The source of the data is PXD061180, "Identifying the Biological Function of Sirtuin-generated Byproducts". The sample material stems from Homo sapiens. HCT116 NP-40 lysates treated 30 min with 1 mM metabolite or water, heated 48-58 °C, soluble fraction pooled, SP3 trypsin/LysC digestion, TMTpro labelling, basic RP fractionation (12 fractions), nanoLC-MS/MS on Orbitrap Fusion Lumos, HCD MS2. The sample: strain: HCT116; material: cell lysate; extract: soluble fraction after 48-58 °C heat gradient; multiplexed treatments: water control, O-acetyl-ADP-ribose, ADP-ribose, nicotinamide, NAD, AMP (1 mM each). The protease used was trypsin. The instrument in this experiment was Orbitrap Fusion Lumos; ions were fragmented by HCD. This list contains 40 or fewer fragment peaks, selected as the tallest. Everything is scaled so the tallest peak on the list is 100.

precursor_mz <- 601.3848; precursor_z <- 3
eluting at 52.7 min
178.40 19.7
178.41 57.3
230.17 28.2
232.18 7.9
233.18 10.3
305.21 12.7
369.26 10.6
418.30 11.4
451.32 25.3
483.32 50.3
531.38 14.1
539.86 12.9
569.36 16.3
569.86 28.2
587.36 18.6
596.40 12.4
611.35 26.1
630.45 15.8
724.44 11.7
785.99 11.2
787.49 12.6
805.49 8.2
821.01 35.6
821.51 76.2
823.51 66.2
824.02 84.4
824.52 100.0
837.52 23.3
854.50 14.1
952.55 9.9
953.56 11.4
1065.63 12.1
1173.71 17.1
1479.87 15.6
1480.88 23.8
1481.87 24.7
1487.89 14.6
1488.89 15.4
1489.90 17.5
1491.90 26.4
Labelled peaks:
451.32 y1 +K[TMTpro]
611.35 y2 +C[Carbamidomethyl]
724.44 y3 +L
837.52 y4 +L
952.55 y5 +D
1065.63 y6 +L
369.26 b1^2 +[TMTpro]-K[TMTpro]
483.32 b3^2 +LD
539.86 b4^2 +L
596.40 b5^2 +L
305.21 whole tag
Proposed peptide: [TMTpro]-K[TMTpro]LDLLC[Carbamidomethyl]K[TMTpro] - 0.99
Monoisotopic mass: 1801.1317 Da | Precursor error: +0.5 ppm | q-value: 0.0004 | From protein: WD repeat-containing protein 41 (WDR41, Q9HAD4) | Position in protein: 161-167 | Taxon: Homo sapiens